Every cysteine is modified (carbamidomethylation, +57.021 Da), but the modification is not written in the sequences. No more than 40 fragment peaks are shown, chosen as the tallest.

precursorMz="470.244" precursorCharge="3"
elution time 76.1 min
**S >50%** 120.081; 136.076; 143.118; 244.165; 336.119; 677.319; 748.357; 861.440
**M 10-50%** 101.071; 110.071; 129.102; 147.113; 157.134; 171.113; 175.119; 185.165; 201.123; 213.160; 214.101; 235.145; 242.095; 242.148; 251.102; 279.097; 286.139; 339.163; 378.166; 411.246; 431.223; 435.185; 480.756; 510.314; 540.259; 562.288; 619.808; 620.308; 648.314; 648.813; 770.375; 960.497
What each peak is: 175.12 (y1); 540.26 (y4); 677.32 (y5); 339.16 (y5++); 748.36 (y6); 861.44 (y7); 431.22 (y7++); 960.50 (y8); 480.76 (y8++); 562.29 (y9++); 619.81 (y10++); 648.31 (y11++); 171.11 (b2); 286.14 (b3); 143.12 (a2); 185.17 (VL-CO internal); 213.16 (VL internal); 251.10 (DY-CO internal); 279.10 (DY internal); 336.12 (GDY internal); 378.17 (DYV internal); 435.19 (GDYV internal); 110.07 (imm H); 136.08 (imm Y); 620.31 (y10++ 13C); 648.81 (y11++ 13C)
Leading candidate: LGDYVLAHAYMR - strong
Mods: none | Theoretical neutral mass: 1407.6969 Da | Share of listed intensity explained: 70% | Backbone bonds with an ion: 9 of 11 | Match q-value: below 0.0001

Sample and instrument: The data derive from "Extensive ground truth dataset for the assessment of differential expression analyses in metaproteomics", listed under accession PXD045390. Peptides were generated by digestion with trypsin. Mass spectrometer: Orbitrap Exploris 480. Fragmentation method: HCD.